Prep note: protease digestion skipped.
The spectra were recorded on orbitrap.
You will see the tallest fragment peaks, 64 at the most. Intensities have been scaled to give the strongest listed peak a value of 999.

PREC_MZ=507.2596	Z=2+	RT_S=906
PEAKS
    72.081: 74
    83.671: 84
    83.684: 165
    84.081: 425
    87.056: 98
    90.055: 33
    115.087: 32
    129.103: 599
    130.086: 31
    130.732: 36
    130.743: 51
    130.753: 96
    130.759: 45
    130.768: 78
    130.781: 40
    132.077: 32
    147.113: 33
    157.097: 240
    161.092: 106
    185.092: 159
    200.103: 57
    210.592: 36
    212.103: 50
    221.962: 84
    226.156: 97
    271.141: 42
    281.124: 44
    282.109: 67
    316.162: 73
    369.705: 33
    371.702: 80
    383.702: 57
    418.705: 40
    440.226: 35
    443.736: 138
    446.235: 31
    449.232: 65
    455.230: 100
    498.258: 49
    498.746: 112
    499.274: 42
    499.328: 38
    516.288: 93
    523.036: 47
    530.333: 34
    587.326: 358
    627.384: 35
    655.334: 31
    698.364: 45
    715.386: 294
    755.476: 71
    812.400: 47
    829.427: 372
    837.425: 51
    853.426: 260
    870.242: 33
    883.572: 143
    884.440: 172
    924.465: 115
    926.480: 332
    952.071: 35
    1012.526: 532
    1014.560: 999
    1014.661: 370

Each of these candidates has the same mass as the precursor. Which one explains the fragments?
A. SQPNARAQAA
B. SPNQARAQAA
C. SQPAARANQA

Answer: B (SPNQARAQAA). How many b and y ions does each candidate match? 7 for A, 10 for B and 4 for C.

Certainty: 0.99
Peak identities: 87.056 Imm-N, 90.055 y1, 157.097 a2, 161.092 y2, 185.092 b2, 271.141 a3, 281.124 b3-H2O, 282.109 b3-NH3, 418.705 b8-NH3²⁺, 455.230 y9-NH3²⁺, 498.258 prec-H2O²⁺, 498.746 prec-NH3²⁺, 516.288 y5, 587.326 y6, 698.364 y7-NH3, 715.386 y7, 812.400 y8-NH3, 829.427 y8, 853.426 b8, 924.465 b9, 926.480 y9